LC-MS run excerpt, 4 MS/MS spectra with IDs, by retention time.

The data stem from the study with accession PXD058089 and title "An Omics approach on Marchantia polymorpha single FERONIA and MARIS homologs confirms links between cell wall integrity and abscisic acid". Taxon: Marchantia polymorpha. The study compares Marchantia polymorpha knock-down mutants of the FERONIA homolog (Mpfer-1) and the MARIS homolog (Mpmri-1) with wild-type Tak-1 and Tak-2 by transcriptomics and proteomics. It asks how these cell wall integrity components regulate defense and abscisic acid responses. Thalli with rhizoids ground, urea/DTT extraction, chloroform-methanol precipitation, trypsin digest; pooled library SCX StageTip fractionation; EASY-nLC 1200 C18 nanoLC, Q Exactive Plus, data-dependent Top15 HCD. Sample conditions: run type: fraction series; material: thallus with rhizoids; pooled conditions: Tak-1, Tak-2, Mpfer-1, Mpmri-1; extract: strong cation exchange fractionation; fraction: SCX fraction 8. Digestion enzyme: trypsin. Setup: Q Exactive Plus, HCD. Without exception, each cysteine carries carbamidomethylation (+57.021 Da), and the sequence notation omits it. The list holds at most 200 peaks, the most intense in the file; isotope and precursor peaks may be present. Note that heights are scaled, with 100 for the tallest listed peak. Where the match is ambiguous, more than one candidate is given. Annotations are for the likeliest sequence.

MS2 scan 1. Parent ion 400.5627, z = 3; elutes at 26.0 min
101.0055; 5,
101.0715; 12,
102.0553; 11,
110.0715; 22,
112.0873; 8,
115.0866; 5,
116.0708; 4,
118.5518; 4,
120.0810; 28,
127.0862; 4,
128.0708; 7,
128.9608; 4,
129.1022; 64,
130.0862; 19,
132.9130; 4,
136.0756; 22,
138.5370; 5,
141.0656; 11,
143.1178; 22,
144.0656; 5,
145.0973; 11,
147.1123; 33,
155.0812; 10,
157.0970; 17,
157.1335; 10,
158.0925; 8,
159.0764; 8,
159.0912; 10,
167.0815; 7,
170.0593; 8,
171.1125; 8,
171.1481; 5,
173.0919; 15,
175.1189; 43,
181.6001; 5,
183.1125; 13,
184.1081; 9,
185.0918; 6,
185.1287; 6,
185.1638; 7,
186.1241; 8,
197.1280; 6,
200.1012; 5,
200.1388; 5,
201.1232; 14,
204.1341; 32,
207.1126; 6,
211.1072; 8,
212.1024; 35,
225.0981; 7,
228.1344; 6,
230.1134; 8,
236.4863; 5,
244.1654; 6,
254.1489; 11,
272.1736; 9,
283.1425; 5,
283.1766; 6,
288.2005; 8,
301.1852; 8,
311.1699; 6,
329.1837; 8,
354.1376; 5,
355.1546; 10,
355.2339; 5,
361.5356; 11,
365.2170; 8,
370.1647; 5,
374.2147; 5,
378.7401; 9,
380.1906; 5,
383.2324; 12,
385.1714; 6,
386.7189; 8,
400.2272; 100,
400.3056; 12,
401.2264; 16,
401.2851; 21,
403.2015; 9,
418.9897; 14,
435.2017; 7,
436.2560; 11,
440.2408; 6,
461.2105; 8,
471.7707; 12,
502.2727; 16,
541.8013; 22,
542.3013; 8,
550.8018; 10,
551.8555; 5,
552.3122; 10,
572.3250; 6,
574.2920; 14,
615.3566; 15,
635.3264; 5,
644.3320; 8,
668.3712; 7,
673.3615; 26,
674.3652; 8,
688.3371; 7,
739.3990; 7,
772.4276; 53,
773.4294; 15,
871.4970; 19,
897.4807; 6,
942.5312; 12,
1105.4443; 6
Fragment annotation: 147.1123 (y1) | 204.1341 (y2) | 673.3615 (y6) | 772.4276 (y7) | 386.7189 (y7^2) | 871.4970 (y8) | 436.2560 (y8^2) | 942.5312 (y9) | 471.7707 (y9^2) | 550.8018 (y11^2) | 157.0970 (b2) | 329.1837 (b4) | 130.0862 (y1-NH3) | 186.1241 (y2-H2O) | 541.8013 (y11-H2O^2) | 311.1699 (b4-H2O) | 129.1022 (a2) | 301.1852 (a4) | 212.1024 (internal GTA-H2O) | 230.1134 (internal GTA) | 112.0873 (immonium R-NH3) | 542.3013 (y11-H2O^2 iso1) | 674.3652 (y6 iso1) | 773.4294 (y7 iso1)
Best hit: VGTAVVTRPDGK
How sure: confident, 99%
Precursor mass error: -0.6 ppm | Matched intensity: 34% | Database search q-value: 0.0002

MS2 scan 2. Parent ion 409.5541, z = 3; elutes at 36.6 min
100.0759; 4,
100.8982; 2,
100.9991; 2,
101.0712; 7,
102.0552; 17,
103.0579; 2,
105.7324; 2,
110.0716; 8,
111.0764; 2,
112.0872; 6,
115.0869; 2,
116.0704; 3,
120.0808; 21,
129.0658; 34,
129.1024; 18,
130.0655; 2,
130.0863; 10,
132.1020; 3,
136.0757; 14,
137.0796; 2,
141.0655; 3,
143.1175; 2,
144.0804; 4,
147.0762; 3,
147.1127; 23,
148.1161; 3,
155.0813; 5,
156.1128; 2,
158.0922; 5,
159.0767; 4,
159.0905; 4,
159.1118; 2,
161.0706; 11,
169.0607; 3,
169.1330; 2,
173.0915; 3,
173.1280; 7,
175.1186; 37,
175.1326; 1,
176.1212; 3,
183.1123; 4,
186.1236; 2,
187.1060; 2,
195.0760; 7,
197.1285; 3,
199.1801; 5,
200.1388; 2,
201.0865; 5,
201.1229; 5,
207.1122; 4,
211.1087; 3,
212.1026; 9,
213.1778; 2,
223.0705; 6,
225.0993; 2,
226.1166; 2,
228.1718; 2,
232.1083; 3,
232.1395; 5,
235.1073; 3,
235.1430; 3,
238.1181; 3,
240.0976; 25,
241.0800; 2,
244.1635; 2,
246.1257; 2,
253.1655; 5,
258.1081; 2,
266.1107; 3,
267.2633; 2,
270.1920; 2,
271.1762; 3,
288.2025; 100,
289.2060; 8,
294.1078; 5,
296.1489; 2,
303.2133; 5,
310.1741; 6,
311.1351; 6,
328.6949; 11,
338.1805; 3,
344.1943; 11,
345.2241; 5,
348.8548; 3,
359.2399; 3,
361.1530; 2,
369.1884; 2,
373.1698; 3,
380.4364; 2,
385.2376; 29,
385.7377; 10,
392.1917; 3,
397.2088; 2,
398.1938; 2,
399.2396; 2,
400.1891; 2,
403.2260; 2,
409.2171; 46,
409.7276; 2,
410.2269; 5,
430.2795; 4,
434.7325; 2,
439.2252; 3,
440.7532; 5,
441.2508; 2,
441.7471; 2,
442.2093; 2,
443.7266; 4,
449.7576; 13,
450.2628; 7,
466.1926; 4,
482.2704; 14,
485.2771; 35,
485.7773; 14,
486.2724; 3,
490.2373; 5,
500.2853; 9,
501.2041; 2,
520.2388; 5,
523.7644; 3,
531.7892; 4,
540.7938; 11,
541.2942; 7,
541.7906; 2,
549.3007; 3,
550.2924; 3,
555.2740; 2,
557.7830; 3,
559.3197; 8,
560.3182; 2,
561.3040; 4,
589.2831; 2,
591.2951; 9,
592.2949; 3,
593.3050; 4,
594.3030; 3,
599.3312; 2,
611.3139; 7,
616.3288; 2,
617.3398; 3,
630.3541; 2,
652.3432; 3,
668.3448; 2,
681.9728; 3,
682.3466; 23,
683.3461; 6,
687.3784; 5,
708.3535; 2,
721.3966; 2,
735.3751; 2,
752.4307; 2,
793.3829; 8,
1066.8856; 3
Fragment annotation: 175.1186 (y1) | 288.2025 (y2) | 403.2260 (y3) | 500.2853 (y4) | 328.6949 (y5^2) | 385.2376 (y6^2) | 449.7576 (y7^2) | 485.2771 (y8^2) | 549.3007 (y9^2) | 258.1081 (b2) | 158.0922 (y1-NH3) | 270.1920 (y2-H2O) | 271.1762 (y2-NH3) | 482.2704 (y4-H2O) | 440.7532 (y7-H2O^2) | 540.7938 (y9-NH3^2) | 240.0976 (b2-H2O) | 241.0800 (b2-NH3) | 311.1351 (b3-H2O) | 102.0552 (a1) | 173.0915 (internal AE-CO) | 201.0865 (internal AE) | 369.1884 (internal RPD) | 101.0712 (immonium Q) | 112.0872 (immonium R-NH3) | 103.0579 (a1 iso1) | 176.1212 (y1 iso1) | 289.2060 (y2 iso1) | 385.7377 (y6^2 iso1) | 441.2508 (y7-H2O^2 iso1) | 450.2628 (y7^2 iso1) | 485.7773 (y8^2 iso1) | 541.2942 (y9-NH3^2 iso1) | 541.7906 (y9-NH3^2 iso2)
Best hit: EQAEIRPDLR
How sure: confident, 99%
Precursor mass error: -0.8 ppm | Matched intensity: 42% | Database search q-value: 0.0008 | Source protein: non-specific serine/threonine protein kinase (Mp_3g04270, A0AAF6AXB7)

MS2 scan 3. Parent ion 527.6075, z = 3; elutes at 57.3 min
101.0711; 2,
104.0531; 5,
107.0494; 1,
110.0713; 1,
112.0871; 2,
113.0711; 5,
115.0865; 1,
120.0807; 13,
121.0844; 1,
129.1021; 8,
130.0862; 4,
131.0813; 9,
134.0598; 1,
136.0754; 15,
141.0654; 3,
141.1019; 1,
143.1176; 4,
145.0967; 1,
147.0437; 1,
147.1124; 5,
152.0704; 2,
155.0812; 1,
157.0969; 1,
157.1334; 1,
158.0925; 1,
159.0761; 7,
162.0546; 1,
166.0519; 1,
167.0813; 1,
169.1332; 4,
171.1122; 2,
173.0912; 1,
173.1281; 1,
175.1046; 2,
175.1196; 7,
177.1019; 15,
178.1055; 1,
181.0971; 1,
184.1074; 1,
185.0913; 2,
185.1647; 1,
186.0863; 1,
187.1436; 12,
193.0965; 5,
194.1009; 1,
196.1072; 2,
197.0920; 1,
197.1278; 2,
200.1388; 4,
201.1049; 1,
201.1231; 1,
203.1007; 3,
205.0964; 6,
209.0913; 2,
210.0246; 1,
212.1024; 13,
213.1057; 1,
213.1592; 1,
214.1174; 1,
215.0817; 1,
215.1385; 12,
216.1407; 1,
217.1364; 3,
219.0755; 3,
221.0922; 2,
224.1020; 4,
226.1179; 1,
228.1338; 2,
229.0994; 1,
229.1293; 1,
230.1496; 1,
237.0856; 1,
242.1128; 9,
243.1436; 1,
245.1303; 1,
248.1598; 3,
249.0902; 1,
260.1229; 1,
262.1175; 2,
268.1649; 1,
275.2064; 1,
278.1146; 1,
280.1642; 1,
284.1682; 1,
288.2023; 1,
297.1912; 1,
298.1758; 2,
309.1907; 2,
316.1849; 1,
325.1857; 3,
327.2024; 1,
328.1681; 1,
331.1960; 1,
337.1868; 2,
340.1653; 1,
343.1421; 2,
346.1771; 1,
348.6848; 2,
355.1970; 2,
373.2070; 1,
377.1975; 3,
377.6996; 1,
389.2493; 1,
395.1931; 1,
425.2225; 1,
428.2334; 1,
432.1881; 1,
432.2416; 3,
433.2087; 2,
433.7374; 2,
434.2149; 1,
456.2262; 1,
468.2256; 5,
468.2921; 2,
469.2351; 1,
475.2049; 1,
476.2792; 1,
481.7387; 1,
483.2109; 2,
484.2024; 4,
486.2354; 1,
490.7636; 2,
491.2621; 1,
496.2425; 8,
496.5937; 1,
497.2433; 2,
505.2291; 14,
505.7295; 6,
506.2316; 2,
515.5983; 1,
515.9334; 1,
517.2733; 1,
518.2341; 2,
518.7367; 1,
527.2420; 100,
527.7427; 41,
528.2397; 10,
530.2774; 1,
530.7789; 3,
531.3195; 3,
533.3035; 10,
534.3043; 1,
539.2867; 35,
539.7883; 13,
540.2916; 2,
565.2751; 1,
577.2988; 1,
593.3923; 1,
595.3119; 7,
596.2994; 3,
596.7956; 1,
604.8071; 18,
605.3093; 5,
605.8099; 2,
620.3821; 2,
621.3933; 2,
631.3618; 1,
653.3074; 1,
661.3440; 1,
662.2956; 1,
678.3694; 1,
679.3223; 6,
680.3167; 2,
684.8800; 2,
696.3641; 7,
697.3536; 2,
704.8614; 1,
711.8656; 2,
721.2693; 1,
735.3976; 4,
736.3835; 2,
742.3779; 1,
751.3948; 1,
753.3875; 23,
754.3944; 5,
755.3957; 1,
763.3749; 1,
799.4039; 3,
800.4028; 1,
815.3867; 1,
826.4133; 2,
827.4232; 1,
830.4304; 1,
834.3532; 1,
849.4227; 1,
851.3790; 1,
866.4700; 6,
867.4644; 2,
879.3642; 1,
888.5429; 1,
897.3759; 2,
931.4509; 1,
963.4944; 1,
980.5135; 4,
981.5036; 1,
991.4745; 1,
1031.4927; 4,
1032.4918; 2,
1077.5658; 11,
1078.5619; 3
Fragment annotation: 147.1124 (y1) | 275.2064 (y2) | 389.2493 (y3) | 476.2792 (y4) | 533.3035 (y5) | 696.3641 (y6) | 348.6848 (y6^2) | 753.3875 (y7) | 377.1975 (y7^2) | 866.4700 (y8) | 433.7374 (y8^2) | 980.5135 (y9) | 490.7636 (y9^2) | 1077.5658 (y10) | 539.2867 (y10^2) | 604.8071 (y11^2) | 661.3440 (y12^2) | 711.8656 (y13^2) | 159.0761 (b2) | 260.1229 (b3) | 373.2070 (b4) | 129.1021 (y1-H2O) | 130.0862 (y1-NH3) | 425.2225 (y8-NH3^2) | 963.4944 (y9-NH3) | 530.2774 (y10-H2O^2) | 530.7789 (y10-NH3^2) | 596.2994 (y11-NH3^2) | 141.0654 (b2-H2O) | 242.1128 (b3-H2O) | 355.1970 (b4-H2O) | 486.2354 (b5-H2O) | 1031.4927 (b10-NH3) | 131.0813 (a2) | 143.1176 (internal IG-CO) | 171.1122 (internal IG) | 184.1074 (internal PN-CO) | 185.0913 (internal TT-H2O) | 187.1436 (internal TL-CO) | 193.0965 (internal GY-CO) | 197.1278 (internal TL-H2O) | 200.1388 (internal NI-CO) | 201.1049 (internal MP-CO) | 203.1007 (internal TT) | 212.1024 (internal PN) | 215.1385 (internal TL) | 217.1364 (internal LM-CO) | 221.0922 (internal GY) | 228.1338 (internal NI) | 229.0994 (internal MP) | 243.1436 (internal NK) | 245.1303 (internal LM) | 278.1146 (internal GYG) | 298.1758 (internal TTL-H2O) | 316.1849 (internal TTL) | 325.1857 (internal PNI) | 328.1681 (internal TLM-H2O) | 343.1421 (internal MPN) | 346.1771 (internal TLM) | 456.2262 (internal LMPN) | 104.0531 (immonium M) | 136.0754 (immonium Y) | 194.1009 (internal GY-CO iso1) | 213.1057 (internal PN iso1) | 216.1407 (internal TL iso1) | 377.6996 (y7^2 iso1) | 491.2621 (y9^2 iso1) | 534.3043 (y5 iso1) | 539.7883 (y10^2 iso1) | 540.2916 (y10^2 iso2) | 596.7956 (y11-NH3^2 iso1) | 605.3093 (y11^2 iso1) | 605.8099 (y11^2 iso2) | 754.3944 (y7 iso1) | 755.3957 (y7 iso2) | 1032.4918 (b10-NH3 iso1) | 1078.5619 (y10 iso1)
Best hit: GTTLMPNIGYGSNKK
How sure: confident, 99%
Precursor mass error: -1.4 ppm | Matched intensity: 45% | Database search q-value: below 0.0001 | Source protein: Ribosomal protein L32e (AXG93_4875s1540, A0A176WNJ9)

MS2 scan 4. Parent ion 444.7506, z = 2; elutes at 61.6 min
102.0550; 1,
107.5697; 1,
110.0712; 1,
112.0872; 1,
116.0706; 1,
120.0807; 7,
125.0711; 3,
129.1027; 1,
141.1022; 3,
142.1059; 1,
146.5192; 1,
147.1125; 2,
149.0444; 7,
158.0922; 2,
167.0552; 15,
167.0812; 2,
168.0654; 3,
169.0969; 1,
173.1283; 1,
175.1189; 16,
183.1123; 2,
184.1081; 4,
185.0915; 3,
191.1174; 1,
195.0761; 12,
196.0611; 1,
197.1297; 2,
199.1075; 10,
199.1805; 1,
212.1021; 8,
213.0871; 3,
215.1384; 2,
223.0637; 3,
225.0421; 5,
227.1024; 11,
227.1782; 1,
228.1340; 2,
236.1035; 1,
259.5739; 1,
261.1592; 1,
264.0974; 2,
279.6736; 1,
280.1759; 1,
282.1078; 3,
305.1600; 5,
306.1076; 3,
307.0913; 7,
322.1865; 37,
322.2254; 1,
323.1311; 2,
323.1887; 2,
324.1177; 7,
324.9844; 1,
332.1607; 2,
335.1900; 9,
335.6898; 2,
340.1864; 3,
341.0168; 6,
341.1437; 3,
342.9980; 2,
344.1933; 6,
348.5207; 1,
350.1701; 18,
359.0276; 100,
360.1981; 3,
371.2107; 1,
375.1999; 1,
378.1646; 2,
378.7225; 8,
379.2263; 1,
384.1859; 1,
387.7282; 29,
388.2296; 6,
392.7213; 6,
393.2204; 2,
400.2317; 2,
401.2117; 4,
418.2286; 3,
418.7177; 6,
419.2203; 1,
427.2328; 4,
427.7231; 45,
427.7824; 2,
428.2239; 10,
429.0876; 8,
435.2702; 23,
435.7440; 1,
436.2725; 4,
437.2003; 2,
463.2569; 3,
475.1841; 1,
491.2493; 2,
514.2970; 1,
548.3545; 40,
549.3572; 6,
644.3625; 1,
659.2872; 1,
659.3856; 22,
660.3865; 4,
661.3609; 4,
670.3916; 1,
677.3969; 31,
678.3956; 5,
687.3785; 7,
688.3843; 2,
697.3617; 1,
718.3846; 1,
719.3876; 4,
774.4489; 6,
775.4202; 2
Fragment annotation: 175.1189 (y1) | 322.1865 (y2) | 435.2702 (y3) | 548.3545 (y4) | 677.3969 (y5) | 774.4489 (y6) | 387.7282 (y6^2) | 212.1021 (b2) | 341.1437 (b3) | 158.0922 (y1-NH3) | 305.1600 (y2-NH3) | 659.3856 (y5-H2O) | 378.7225 (y6-H2O^2) | 195.0761 (b2-NH3) | 323.1311 (b3-H2O) | 324.1177 (b3-NH3) | 437.2003 (b4-NH3) | 184.1081 (a2) | 435.7440 (prec-H2O^2) | 199.1075 (internal PE-CO) | 227.1024 (internal PE) | 261.1592 (internal IF) | 340.1864 (internal PEL) | 102.0550 (immonium E) | 112.0872 (immonium R-NH3) | 120.0807 (immonium F) | 323.1887 (y2 iso1) | 379.2263 (y6-H2O^2 iso1) | 388.2296 (y6^2 iso1) | 436.2725 (y3 iso1) | 549.3572 (y4 iso1) | 660.3865 (y5-H2O iso1) | 678.3956 (y5 iso1)
Best hit: NPELIFR
How sure: confident, 99%
Precursor mass error: +0.2 ppm | Matched intensity: 46% | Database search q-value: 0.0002 | Source protein: aldehyde dehydrogenase (NAD(+)) (AXG93_2782s1170, A0A176WSL2)